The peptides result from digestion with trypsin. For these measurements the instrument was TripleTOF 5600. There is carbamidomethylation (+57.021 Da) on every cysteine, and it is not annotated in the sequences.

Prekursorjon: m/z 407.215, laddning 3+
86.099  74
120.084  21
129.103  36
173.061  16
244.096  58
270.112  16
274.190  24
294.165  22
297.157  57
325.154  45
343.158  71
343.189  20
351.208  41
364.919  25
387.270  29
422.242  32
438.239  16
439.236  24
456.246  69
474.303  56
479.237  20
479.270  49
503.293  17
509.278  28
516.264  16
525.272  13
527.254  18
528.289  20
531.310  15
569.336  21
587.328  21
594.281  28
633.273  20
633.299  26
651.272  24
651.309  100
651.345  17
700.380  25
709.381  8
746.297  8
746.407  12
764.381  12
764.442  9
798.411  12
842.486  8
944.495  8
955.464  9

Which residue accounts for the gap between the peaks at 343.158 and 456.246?
Peak-to-peak difference 113.088; matches leucine or isoleucine (L/I), residue mass 113.084.

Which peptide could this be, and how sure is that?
{"ENVLIGDGAGFK": "99%"}

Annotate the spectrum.
imm. L/I 86.099, y1-H2O 129.103, b2 244.096, b3-H2O 325.154, b3 343.158, y3 351.208, y4 422.242, b4-H2O 438.239, y9(2+) 439.236, b4 456.246, y5 479.270, b5 569.336, y6 594.281, y7-H2O 633.299, y7 651.309, y8 764.381, b8 798.411

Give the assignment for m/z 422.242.
What appears at m/z 422.242 is y4, namely the last 4 residues (AGFK), charge 1+.